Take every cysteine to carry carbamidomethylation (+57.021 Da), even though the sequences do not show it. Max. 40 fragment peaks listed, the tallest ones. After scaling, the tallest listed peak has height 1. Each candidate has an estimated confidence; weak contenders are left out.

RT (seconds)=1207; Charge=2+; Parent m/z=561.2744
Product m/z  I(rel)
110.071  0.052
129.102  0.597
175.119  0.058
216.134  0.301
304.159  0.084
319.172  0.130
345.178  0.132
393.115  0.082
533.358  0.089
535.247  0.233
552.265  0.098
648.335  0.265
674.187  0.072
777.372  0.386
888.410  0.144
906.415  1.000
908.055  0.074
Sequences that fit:
1. SKEELSEGSR (99%)
Theoretical neutral mass: 1120.5360 Da
Error: -1.6 ppm
Species: Homo sapiens
Ion assignments: 175.12 -> y(1); 216.13 -> b(2); 319.17 -> y(3); 345.18 -> b(3); 535.25 -> y(5); 552.27 -> p-H2O^2; 648.34 -> y(6); 777.37 -> y(7); 888.41 -> y(8)-H2O; 906.42 -> y(8)

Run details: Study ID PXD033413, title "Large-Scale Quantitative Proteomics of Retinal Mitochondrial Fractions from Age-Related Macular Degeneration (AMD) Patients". The sample under study is from Homo sapiens. Sample details: material: retinal pigment epithelium, organelle-enriched fraction; clinical group: no AMD (Minnesota Grading System stage 1). Proteolytic enzyme: trypsin. Instrument = Orbitrap Fusion Lumos.